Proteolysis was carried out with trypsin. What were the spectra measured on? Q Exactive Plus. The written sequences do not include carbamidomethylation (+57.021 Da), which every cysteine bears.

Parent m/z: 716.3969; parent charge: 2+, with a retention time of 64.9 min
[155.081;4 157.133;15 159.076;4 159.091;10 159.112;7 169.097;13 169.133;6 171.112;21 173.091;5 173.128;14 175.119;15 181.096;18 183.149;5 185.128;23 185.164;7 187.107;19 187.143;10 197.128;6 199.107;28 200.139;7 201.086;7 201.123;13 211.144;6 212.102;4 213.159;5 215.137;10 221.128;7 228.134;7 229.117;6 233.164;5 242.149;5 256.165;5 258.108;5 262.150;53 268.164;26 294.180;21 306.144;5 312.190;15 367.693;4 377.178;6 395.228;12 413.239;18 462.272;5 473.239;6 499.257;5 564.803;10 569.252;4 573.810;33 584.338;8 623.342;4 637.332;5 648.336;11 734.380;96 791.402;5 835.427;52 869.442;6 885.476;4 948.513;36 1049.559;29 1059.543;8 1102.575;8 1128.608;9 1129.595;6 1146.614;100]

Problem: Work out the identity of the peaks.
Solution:
a2+	159.112
b2-H2O+	169.097
int VP-CO	169.133
int PT-CO	171.112
y1+	175.119
int PT-H2O	181.096
b2+	187.107
int TL-CO	187.143
int VP	197.128
int PT	199.107
int LD-CO	201.123
int TL	215.137
int LD	229.117
y2+	262.150
b3-H2O+	268.164
int PTL-H2O	294.180
int PTL	312.190
y6++	367.693
y3+	377.178
int PTLT	413.239
y4-NH3+	473.239
y10-H2O++	564.803
y10++	573.810
y11++	623.342
y5+	637.332
y6+	734.380
y7+	835.427
y8+	948.513
y9+	1049.559
y10-H2O+	1128.608
y10-NH3+	1129.595
y10+	1146.614

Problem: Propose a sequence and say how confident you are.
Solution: VSVPTLTPFLDSR [99%]

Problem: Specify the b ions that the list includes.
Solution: b2.

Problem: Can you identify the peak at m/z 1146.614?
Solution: m/z 1146.614 represents y10+, namely the last 10 residues (PTLTPFLDSR), charge 1+.

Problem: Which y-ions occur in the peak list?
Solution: y1, y2, y3, y5, y6, y7, y8, y9, y10 and y11.